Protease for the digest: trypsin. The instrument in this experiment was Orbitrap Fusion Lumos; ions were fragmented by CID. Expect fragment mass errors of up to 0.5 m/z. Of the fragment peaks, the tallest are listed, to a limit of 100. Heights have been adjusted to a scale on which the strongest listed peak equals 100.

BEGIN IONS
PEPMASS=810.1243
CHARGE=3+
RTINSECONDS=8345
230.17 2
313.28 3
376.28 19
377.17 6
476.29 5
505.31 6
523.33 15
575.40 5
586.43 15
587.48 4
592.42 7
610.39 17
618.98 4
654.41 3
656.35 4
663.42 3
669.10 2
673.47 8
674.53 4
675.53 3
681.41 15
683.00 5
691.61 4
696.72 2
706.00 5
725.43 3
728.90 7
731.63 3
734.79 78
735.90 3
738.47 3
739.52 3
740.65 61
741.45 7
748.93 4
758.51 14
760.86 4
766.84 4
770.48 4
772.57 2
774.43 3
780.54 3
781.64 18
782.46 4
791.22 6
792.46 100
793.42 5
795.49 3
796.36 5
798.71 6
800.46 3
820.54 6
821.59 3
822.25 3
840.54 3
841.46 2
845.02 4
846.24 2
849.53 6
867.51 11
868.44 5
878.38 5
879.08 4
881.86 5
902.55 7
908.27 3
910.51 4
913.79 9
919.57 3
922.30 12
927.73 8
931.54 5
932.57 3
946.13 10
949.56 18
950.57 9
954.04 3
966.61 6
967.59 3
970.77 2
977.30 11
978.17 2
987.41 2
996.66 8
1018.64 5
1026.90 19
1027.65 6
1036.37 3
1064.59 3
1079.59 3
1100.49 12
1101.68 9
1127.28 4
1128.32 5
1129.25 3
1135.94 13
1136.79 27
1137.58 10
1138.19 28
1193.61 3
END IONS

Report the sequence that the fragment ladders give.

Given a precursor m/z of 810.1243 and a charge of 3+, the neutral mass equals 2427.351 Da.

The y-ion series, read from the C-terminus, with a start of 19.018 (water plus a proton):
y1 376.28: +357.26 = K(+229.16)
y3 586.43: +210.15 = a gap that may be L/I + P (this step gives no order)
y4 673.47: +87.04 = S
y5 820.54: +147.07 = F
y6 949.56: +129.02 = E
y7 1064.59: +115.03 = D
y8 1193.61: +129.02 = E
Gap from the last y ion to MH+: 1234.75 = an unassigned stretch

b series, reading in from the N-terminus, initial value a proton (1.007):
b2 476.29: +475.28 = a gap that may be D + M, or F + V, or M(+15.99) + V, after taking off the terminal +229.16 (this step gives no order)
b3 575.40: +99.11 = V
b4 738.47: +163.07 = Y
b5 867.51: +129.04 = E
b6 966.61: +99.10 = V
b7 1079.59: +112.98 = L/I

From b 1079.59, y 1193.61 and the neutral mass: 156.17 = R

Together the steps give [gap 475.28]VYEVLREDEFS[gap 210.15]K(+229.16), with each open stretch written as its mass. Leu and Ile weigh the same, so both are written L.

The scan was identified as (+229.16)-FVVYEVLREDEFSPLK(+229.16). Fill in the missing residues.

Gap 475.28 -> (+229.16)-FV (475.300)
Gap 210.15 -> PL (210.137)
The whole peptide comes to 2427.346 Da, against 2427.351 measured.

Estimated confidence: very high
Ion assignments: [(376.28, "y1"), (476.29, "b2"), (575.40, "b3"), (586.43, "y3"), (587.48, "y3 isotope"), (673.47, "y4"), (674.53, "y4 isotope"), (738.47, "b4"), (740.65, "b10^2"), (781.64, "y11^2"), (820.54, "y5"), (821.59, "y5 isotope"), (867.51, "b5"), (868.44, "b5 isotope"), (922.30, "b13^2"), (927.73, "y13^2"), (949.56, "y6"), (950.57, "y6 isotope"), (966.61, "b6"), (967.59, "b6 isotope"), (977.30, "y14^2"), (1026.90, "y15^2 or b15^2"), (1064.59, "y7"), (1079.59, "b7"), (1193.61, "y8")]